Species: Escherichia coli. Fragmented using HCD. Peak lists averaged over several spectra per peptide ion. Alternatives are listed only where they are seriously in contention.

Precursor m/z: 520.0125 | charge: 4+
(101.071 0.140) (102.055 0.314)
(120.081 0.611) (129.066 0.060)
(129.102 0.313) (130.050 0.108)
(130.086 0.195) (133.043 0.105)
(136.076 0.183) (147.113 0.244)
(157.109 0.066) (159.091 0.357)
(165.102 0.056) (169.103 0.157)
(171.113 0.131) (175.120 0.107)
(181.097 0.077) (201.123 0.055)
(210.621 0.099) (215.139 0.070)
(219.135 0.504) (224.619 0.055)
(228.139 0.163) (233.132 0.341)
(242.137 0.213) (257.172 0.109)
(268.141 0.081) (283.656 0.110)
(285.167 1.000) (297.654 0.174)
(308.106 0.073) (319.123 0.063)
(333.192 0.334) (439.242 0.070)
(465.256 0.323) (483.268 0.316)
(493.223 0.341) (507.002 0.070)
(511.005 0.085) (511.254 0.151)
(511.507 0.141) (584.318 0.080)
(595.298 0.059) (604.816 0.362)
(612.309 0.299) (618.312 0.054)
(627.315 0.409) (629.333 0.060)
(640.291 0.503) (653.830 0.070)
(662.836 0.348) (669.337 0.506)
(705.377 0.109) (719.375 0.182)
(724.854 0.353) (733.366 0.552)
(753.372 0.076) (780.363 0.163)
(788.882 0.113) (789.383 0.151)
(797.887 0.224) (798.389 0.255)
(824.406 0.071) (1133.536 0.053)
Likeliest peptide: RQPTEQELRDALFC[Carbamidomethyl]WK (confident)
Modifications: carbamidomethylation on C14 | Chemical formula: C91H141N27O27S | Theoretical neutral mass: 2076.0211 Da | Intensity explained: 77% | Cleavages seen: 11 of 15 | Stretches of unproven order: R1-Q2, P3-T4, L8-D10
Annotated peaks:
mz,ion
101.071,imm Q
102.055,imm E
120.081,imm F
129.102,y1-H2O
130.086,y1-NH3
133.043,imm C(cam)
147.113,y1
159.091,imm W
233.132,b4-H2O^2
242.137,b4^2
257.172,a2
268.141,b2-NH3
285.167,b2
297.654,b5-H2O^2
308.106,internal FC[Carbamidomethyl]
333.192,y2
465.256,b4-H2O
483.268,b4
493.223,y3
584.318,a5
604.816,y9^2
612.309,b5
618.312,b10-H2O^2
627.315,b10^2
640.291,y4
653.830,b11-H2O^2
662.836,b11^2
669.337,y10^2
719.375,b12^2
724.854,y11-NH3^2
733.366,y11^2
753.372,y5
788.882,y12-H2O^2
789.383,y12-H2O^2 isotope
797.887,y12^2
798.389,y12^2 isotope
824.406,y6